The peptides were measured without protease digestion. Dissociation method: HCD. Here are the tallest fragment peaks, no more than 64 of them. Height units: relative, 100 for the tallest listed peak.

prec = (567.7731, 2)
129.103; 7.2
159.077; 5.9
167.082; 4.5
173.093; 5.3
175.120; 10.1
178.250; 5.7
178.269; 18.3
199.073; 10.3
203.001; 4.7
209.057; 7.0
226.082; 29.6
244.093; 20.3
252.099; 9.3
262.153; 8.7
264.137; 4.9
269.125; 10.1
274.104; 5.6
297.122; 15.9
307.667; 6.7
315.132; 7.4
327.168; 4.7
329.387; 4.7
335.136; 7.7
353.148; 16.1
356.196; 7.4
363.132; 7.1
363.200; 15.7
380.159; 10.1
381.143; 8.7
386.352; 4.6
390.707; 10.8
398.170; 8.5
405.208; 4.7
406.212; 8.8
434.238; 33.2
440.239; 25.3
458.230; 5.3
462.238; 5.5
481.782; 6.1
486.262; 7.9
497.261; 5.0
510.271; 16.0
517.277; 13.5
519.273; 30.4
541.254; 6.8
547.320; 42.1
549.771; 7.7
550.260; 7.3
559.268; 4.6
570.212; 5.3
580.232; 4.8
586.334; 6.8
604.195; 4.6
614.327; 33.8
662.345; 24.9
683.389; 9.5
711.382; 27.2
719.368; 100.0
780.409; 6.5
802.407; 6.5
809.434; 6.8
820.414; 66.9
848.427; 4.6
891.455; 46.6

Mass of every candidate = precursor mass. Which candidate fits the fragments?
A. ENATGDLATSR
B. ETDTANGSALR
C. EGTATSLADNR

A = ENATGDLATSR.

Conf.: almost certain
Annotated peaks:
m/z 175.120: y_1
m/z 262.153: y_2
m/z 363.200: y_3
m/z 434.238: y_4
m/z 547.320: y_5
m/z 662.345: y_6
m/z 719.368: y_7
m/z 820.414: y_8
m/z 891.455: y_9
m/z 244.093: b_2
m/z 315.132: b_3
m/z 802.407: y_8-H2O
m/z 226.082: b_2-H2O
m/z 297.122: b_3-H2O
m/z 398.170: b_4-H2O
m/z 570.212: b_6-H2O
m/z 559.268: p-NH3 2+
m/z 159.077: internal TG
m/z 173.093: internal AT
m/z 274.104: internal TGD